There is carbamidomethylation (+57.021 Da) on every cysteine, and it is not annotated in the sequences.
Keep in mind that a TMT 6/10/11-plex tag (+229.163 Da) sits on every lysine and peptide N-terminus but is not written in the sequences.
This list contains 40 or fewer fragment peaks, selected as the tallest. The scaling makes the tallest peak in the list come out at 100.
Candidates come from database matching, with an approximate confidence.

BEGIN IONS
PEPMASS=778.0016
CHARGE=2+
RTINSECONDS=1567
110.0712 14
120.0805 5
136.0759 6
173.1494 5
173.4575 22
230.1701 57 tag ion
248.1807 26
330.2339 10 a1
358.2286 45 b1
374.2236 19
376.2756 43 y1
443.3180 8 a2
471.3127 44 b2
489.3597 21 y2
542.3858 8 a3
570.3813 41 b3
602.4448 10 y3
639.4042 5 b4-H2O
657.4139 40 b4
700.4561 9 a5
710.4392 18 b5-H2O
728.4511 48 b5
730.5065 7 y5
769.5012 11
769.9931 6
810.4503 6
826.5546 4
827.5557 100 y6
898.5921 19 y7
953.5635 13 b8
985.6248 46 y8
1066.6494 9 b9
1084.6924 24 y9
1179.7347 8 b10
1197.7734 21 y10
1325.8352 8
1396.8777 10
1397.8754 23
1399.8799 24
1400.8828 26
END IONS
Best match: QLVSAPGAILK
Conf.: high, 99%
Alternative assignments: none close
Modifications: only the fixed ones
Elemental formula: C66[13C]8H129N15[15N]2O18
Calculated monoisotopic mass: 1553.9911 Da
Mass error: -1.5 ppm
Explained intensity: 75%
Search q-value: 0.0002
Organism: Homo sapiens
Precursor neutral mass: 1553.989 Da
Residues the ladder does not order: G7-A8

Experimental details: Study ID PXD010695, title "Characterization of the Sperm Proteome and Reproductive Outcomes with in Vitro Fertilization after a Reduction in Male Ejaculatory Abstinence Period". Sample: Homo sapiens. The sample: material: sperm from semen; clinical group: normal. The proteins were cleaved with trypsin. Fragmentation: HCD; instrument: Orbitrap Fusion.